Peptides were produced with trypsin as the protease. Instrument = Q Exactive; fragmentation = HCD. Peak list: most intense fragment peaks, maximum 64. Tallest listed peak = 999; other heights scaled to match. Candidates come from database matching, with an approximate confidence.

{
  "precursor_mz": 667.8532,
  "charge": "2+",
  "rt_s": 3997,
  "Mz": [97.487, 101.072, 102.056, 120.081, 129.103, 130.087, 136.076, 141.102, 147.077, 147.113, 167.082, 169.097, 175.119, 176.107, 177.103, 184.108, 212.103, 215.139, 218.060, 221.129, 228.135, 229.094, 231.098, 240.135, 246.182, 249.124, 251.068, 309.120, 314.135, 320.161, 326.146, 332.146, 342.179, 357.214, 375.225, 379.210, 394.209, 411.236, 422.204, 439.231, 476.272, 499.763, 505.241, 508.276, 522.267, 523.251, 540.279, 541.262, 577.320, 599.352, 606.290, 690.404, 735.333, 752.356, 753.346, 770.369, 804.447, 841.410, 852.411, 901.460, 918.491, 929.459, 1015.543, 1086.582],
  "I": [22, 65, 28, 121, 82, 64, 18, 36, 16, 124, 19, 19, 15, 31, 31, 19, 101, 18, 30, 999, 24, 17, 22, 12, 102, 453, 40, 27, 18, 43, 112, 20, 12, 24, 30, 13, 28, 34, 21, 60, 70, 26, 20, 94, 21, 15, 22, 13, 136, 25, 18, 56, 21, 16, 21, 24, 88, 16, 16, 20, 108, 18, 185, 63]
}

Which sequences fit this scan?
#1 TFAPQNVTTEVK (confidence 98%)

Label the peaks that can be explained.
221.129 [a2] | 249.124 [b2] | 1015.543 [y9] | 577.320 [y5] | 147.113 [y1] | 120.081 [Imm-F] | 918.491 [y8] | 246.182 [y2] | 508.276 [y9 2+] | 129.103 [y1-H2O] | 476.272 [y4] | 101.072 [Imm-Q] | 130.087 [y1-NH3] | 1086.582 [y10] | 439.231 [internal PQNV] | 320.161 [b3] | 141.102 [internal AP-CO] | 375.225 [y3] | 102.056 [Imm-E] | 499.763 [y9-NH3 2+] | 357.214 [y3-H2O] | 231.098 [internal TE] | 540.279 [internal PQNVT] | 332.146 [internal TTE] | 901.460 [y8-NH3] | 169.097 [internal AP] | 314.135 [internal TTE-H2O] | 342.179 [internal QNV]

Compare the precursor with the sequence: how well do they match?
We calculate m/z 667.8512, so the error is +3.0 ppm.

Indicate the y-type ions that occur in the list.
y1, y2, y3, y4, y5, y8, y9 and y10.